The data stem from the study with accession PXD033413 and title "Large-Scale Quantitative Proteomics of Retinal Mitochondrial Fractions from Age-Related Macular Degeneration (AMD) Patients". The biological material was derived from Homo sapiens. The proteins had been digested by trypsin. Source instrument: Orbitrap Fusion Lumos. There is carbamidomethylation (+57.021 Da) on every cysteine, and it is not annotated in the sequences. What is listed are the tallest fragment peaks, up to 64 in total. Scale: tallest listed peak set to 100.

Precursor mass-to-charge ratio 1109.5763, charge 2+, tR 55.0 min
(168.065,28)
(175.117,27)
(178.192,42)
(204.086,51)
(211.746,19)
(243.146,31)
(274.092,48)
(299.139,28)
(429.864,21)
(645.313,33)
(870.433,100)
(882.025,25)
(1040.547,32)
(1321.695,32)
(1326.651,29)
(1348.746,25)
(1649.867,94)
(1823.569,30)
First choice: YYNKPLLGQTGLPQGPSEQK (prob. 0.90)
Theoretical neutral mass: 2217.1430 Da | Precursor mass error: -2.2 ppm | Intensity explained: 54% | Bond coverage: 5 of 19 | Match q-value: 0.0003 | Protein's organism: Homo sapiens | Precursor neutral mass: 2217.138 Da | Stretches of unproven order: Y1-K4, P5-L7, G8-T10, G11-L12, P13-Q14, G15-K20
Peak labels:
243.146 int(NK)
299.139 a2
645.313 y6
870.433 y8
1040.547 y10
1326.651 y13
1348.746 b12
1649.867 y16